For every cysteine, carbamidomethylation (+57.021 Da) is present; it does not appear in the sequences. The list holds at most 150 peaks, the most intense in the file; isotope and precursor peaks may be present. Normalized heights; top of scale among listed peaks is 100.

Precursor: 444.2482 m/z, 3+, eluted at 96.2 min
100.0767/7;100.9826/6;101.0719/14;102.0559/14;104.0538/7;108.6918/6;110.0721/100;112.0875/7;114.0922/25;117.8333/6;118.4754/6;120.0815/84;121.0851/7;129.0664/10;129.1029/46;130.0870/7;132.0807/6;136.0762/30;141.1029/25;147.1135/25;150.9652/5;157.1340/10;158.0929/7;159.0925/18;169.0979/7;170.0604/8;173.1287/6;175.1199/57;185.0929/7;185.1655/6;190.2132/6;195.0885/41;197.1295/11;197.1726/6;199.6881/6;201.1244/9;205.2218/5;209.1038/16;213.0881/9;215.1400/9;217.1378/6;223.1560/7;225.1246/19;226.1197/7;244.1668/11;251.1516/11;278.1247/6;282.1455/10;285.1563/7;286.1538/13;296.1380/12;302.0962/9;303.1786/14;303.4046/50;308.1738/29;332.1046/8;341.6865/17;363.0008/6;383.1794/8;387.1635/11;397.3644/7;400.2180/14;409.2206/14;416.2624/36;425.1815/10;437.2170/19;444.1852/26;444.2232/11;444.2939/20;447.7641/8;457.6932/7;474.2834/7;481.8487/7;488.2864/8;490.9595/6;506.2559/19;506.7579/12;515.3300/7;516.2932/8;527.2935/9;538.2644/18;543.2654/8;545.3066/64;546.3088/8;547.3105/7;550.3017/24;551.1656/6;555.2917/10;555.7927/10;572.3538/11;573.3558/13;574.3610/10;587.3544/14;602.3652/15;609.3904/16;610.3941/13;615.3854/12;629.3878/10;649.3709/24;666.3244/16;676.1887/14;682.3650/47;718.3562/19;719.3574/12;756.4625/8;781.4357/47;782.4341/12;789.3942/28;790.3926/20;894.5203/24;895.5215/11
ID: [Formyl]-ITGHLVHELQR, probability 90%
Formula: C58H95N19O17; Calculated monoisotopic mass: 1329.7153 Da; Error: +5.6 ppm; Protein's organism: Drosophila melanogaster; Measured neutral mass: 1329.723 Da
Peak identities: 175.1199 is y1, 303.1786 is y2, 416.2624 is y3, 545.3066 is y4, 682.3650 is y5, 341.6865 is y5(2+), 781.4357 is y6, 894.5203 is y7, 447.7641 is y7(2+), 516.2932 is y8(2+), 437.2170 is b4, 550.3017 is b5, 649.3709 is b6, 158.0929 is y1-NH3, 286.1538 is y2-NH3, 527.2935 is y4-H2O, 225.1246 is b2-H2O, 282.1455 is b3-H2O, 114.0922 is a1, 215.1400 is a2, 409.2206 is a4, 278.1247 is int(TGH-H2O), 296.1380 is int(TGH), 308.1738 is int(GHL), 101.0719 is immonium Q, 102.0559 is immonium E, 110.0721 is immonium H, 112.0875 is immonium R-NH3, 546.3088 is y4+i, 782.4341 is y6+i, 895.5215 is y7+i

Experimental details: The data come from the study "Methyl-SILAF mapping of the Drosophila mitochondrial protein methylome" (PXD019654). Sample source (organism): Drosophila melanogaster. The proteins had been digested by trypsin. Fragmentation = HCD.